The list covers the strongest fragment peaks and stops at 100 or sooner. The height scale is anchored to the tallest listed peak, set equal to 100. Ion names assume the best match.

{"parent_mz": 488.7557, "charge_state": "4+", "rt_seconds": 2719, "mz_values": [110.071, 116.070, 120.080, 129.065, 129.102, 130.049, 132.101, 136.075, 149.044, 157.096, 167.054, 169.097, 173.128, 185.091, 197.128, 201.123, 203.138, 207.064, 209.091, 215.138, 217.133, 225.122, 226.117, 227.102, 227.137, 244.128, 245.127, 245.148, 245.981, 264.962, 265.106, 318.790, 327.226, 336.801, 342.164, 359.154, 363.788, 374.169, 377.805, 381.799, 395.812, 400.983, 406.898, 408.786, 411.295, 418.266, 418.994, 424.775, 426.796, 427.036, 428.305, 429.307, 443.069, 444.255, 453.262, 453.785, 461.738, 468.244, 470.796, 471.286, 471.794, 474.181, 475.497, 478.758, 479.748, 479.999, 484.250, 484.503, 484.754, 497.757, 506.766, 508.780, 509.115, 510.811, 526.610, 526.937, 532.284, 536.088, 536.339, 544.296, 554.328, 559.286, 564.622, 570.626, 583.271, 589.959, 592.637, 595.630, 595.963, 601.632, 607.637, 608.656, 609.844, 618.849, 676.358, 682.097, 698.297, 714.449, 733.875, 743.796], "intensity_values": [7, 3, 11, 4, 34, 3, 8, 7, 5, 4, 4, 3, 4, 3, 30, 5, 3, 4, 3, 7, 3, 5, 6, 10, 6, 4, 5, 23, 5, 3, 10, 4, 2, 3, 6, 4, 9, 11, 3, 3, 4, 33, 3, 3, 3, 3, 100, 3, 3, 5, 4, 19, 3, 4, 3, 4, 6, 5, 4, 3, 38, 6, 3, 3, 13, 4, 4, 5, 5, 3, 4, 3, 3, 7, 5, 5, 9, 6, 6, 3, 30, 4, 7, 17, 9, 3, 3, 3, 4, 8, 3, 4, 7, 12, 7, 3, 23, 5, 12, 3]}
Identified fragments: 132.101 -> y1, 203.138 -> y2, 510.811 -> y8^2, 554.328 -> y9^2, 618.849 -> y10^2, 676.358 -> y11^2, 733.875 -> y12^2, 532.284 -> y13^3, 570.626 -> y14^3, 607.637 -> b15^3, 609.844 -> y10-H2O^2, 225.122 -> b2-H2O, 468.244 -> b4-H2O, 583.271 -> b5-H2O, 698.297 -> b6-H2O, 215.138 -> a2, 484.250 -> p-H2O^4, 359.154 -> DKD internal, 474.181 -> DKDD internal, 136.075 -> imm Y, 484.503 -> p-H2O^4 isotope, 484.754 -> p-H2O^4 2nd isotope
Putative IDs: {"ELDKDDESLRKYKEAL": "99%"}
Modifications: none
Calculated mass: 1950.9898 Da
Explained intensity: 24%
Backbone bonds with an ion: 9 of 15
Protein: Rho GDP-dissociation inhibitor 1 (ARHGDIA, P52565)
Position in protein: 40-55
Organism: Homo sapiens
Stretches of unproven order: E1-L2, L9-E14

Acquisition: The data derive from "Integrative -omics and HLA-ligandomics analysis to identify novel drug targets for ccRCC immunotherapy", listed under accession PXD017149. The sample derives from Homo sapiens. HLA ligandomics of clear cell renal cell carcinoma tumors, paired non-tumor kidney tissue and benign tissues was used to find tumor-exclusive HLA-presented peptides. These were intersected with ccRCC-enriched pathway genes from transcriptomics to propose immunotherapy targets. Sample details: material: tumor tissue; clinical group: clear cell renal cell carcinoma; extract: HLA class II peptides (Tü39 and L243 immunoprecipitation). There was no protease digestion in this experiment. Instrument: LTQ Orbitrap, HCD.